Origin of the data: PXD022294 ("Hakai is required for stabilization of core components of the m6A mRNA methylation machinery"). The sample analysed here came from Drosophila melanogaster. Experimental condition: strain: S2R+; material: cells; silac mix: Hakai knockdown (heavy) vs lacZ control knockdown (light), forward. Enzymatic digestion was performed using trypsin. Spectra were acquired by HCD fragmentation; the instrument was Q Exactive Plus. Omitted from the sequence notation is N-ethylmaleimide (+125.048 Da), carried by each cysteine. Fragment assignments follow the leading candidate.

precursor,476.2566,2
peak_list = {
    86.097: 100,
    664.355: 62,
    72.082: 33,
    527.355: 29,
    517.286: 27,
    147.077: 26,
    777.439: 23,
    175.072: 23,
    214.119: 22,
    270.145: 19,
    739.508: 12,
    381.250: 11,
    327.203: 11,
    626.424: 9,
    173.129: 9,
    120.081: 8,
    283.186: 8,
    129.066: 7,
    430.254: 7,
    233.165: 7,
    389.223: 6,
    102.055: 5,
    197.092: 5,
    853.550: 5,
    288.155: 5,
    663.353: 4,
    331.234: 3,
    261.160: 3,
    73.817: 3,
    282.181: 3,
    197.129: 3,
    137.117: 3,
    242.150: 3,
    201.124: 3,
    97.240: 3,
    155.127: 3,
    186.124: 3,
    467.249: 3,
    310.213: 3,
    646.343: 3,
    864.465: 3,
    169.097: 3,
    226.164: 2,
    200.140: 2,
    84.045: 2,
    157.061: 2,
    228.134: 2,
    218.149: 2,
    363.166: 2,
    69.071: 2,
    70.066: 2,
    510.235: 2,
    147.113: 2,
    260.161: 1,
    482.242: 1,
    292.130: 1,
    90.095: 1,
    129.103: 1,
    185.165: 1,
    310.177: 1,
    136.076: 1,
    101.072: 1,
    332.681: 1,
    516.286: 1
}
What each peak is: 155.13 -> y1; 226.16 -> y2; 283.19 -> y3; 430.25 -> y4; 517.29 -> y5; 664.36 -> y6; 332.68 -> y6²⁺; 777.44 -> y7; 389.22 -> y7²⁺; 864.47 -> y8; 175.07 -> b2; 288.16 -> b3; 137.12 -> y1-H2O; 646.34 -> y6-H2O; 157.06 -> b2-H2O; 270.15 -> b3-H2O; 147.08 -> a2; 260.16 -> a3; 467.25 -> prec-H2O²⁺; 101.07 -> internal-GA-CO; 129.07 -> internal-GA; 173.13 -> internal-SI-CO; 201.12 -> internal-SI; 233.17 -> internal-IF-CO; 261.16 -> internal-IF; 292.13 -> internal-SFG; 363.17 -> internal-SFGA; 86.10 -> Imm-L/I; 120.08 -> Imm-F
Top hit: SSIFSFGAK[+8.0142] (99%)
Modified residues: a heavy SILAC label on K9 | Elemental formula: C38[13C]6H66N8[15N]2O13 | Monoisotopic mass: 950.4953 Da | Error: +3.5 ppm | From protein: Nuclear pore complex protein Nup50 (Nup50, Q7K0D8) | Location: 351-359 | Species: Drosophila melanogaster | Order not fixed by the main ion series: none